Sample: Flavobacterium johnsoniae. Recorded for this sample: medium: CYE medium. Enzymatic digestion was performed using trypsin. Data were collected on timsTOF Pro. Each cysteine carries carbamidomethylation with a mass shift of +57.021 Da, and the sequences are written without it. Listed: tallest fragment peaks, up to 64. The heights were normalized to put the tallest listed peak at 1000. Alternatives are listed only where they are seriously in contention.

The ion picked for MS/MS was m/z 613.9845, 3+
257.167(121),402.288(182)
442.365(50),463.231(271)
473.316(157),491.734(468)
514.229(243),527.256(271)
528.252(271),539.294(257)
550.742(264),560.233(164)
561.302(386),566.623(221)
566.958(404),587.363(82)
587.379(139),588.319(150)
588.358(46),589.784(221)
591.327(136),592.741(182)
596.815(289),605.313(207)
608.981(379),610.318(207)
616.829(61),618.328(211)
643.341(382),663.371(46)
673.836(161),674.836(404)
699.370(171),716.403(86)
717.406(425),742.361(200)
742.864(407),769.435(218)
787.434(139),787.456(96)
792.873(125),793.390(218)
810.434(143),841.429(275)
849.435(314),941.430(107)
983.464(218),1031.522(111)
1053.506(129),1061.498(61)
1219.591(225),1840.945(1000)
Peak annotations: 402.29 = y3; 473.32 = y4; 587.36 = y5; 716.40 = y6; 787.43 = y7; 1031.52 = y9; 589.78 = y10 2+; 673.84 = y12 2+; 742.36 = y13 2+; 849.44 = y15 2+; 566.62 = y15 3+; 591.33 = b6; 1053.51 = b10; 527.26 = b10 2+; 699.37 = y6-NH3; 769.44 = y7-H2O; 560.23 = int. PAFDE; 566.96 = y15 3+ isotope
First choice: AAITHPAFDEAENAVRK - near certain
Chemical formula: C80H126N24O26 | Calculated monoisotopic mass: 1838.9275 Da | Precursor mass error: +2.3 ppm | Bonds covered: 11 of 16 | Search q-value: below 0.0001 | Source protein: succinate dehydrogenase (Fjoh_3325, A5FEM1) | Location: 468-484 | Species: Flavobacterium johnsoniae | Neutral mass: 1838.932 Da | Stretches of unproven order: I3-T4, D9-E10, V15-K17